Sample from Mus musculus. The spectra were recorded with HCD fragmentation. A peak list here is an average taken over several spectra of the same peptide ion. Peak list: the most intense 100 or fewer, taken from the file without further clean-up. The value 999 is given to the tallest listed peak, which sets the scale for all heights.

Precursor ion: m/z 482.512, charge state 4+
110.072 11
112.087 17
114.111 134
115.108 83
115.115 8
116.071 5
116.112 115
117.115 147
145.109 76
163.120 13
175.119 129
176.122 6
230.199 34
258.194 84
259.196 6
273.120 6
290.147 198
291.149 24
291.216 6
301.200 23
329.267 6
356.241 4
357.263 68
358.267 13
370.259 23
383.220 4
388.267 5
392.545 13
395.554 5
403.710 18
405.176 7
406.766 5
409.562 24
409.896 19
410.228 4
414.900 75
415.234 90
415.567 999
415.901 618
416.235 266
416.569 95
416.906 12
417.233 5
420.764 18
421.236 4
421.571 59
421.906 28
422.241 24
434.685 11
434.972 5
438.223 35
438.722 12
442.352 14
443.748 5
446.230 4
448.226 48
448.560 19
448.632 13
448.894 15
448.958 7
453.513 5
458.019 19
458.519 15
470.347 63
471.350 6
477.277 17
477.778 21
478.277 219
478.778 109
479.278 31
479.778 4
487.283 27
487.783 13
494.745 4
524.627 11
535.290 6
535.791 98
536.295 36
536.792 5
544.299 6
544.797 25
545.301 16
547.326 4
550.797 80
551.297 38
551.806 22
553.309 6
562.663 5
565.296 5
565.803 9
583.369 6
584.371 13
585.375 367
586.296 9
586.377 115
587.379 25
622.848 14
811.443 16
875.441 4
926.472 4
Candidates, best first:
1. [iTRAQ4plex]-LVLDPK[iTRAQ4plex]S[Phospho]K[iTRAQ4plex]EDDR, confident, 99%
Explained intensity: 36%
Backbone bonds with an ion: 8 of 11
Source protein: Osteopontin (Spp1, P10923)
Ions assigned:
585.375  b_4+
290.147  y_2+
117.115  reporter
114.111  reporter
175.119  y_1+
586.377  b_4+ M+1
116.112  reporter
258.194  b_1+
115.108  reporter
145.109  cleaved tag
357.263  b_2+
470.347  b_3+
448.226  y_8+++
438.223  y_6-H3PO4++
230.199  a_1+
587.379  b_4+ M+2
291.149  y_2+ M+1
448.560  y_8+++ M+1
458.019  precursor-H3PO4++++
403.710  y_5++
112.087  Imm-R-NH3
448.894  y_8+++ M+2
622.848  y_8-H3PO4++
442.352  a_3+
358.267  b_2+ M+1
438.722  y_6-H3PO4++ M+1
115.115  reporter
405.176  y_3+
329.267  a_2+
176.122  y_1+ M+1
259.196  b_1+ M+1
273.120  y_2-NH3+
471.350  b_3+ M+1
875.441  y_6-H3PO4+